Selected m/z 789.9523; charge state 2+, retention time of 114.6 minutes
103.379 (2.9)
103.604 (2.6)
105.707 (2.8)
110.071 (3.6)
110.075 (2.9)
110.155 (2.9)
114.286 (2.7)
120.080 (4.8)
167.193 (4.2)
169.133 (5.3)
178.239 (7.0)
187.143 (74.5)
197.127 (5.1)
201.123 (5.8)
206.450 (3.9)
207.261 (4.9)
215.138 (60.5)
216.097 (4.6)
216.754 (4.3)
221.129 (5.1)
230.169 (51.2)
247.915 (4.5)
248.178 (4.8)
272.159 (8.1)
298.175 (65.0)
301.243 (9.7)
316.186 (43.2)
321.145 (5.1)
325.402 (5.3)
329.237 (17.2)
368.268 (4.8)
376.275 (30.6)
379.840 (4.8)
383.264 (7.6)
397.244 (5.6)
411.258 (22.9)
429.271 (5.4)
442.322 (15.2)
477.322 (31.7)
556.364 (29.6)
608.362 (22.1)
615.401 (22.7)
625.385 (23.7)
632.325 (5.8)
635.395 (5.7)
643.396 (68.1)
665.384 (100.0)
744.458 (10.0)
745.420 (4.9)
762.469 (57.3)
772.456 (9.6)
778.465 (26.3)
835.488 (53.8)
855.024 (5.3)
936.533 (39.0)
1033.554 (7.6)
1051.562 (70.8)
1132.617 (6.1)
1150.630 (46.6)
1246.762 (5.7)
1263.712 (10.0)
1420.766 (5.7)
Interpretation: TLTIVDTGIGMTK(+229.16), 0.50 or TLTLVDTGIGMTK(+229.16), 0.50
Observed mass: 1577.890 Da
What each peak is for the leading candidate: 665.384 y4 | 187.143 a2 | 1051.562 y8 | 298.175 b3-H2O | 215.138 b2 | 835.488 y6 | 230.169 whole tag | 1150.630 y9 | 316.186 b3 | 936.533 y7 | 477.322 y2 | 376.275 y1 | 778.465 y5 | 411.258 b4-H2O | 608.362 y3 | 1263.712 y10 | 272.159 TGI internal | 1033.554 y8-H2O | 1132.617 y9-H2O | 429.271 b4 | 197.127 b2-H2O

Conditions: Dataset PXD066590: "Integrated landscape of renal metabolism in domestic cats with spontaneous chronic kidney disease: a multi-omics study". Taxonomy: Felis catus. Recorded for this sample: material: kidney cortex. Proteins were subjected to digestion with trypsin. The instrument in this experiment was Orbitrap Fusion Lumos.